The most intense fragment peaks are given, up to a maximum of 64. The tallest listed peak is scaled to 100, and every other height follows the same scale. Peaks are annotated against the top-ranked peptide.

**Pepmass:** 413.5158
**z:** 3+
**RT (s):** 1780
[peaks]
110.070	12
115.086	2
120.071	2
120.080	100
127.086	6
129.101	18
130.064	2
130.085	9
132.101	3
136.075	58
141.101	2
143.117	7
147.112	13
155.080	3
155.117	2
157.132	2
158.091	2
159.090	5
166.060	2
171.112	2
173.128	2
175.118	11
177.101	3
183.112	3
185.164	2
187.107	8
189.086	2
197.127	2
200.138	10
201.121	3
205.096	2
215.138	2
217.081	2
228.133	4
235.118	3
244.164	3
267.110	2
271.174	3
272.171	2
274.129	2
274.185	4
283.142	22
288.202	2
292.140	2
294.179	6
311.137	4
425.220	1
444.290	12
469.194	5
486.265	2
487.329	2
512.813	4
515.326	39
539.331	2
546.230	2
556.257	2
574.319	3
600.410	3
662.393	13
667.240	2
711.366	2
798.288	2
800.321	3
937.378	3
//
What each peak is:
y1 +K: 147.112
y2 +F: 294.179
y3 +M: 425.220
y4 +M: 556.257
y6 +Q[+0.9840]D: 800.321
y7 +H: 937.378
y7++: 469.194
y9++ +GP: 546.230
b2 +FG: 205.096
y1-H2O: 129.101
y1-NH3: 130.085
a2: 177.101
GPH internal: 292.140
immonium H: 110.070
immonium F: 120.080
Assignment: FGPHQ[+0.9840]DMMFK, high, 95%
Modifications: deamidation on Q5 | Chemical formula: C56H79N13O15S2 | Mass error: -0.3 ppm | Explained intensity: 39% | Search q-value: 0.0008 | Order taken from the database: Q5-D6

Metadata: Sample conditions: organism: human gut metagenome; material: feces (ex vivo cultured gut microbiota). The enzyme used for digestion was trypsin. The fragmentation method was HCD, and the measurements were made on Orbitrap Exploris 480.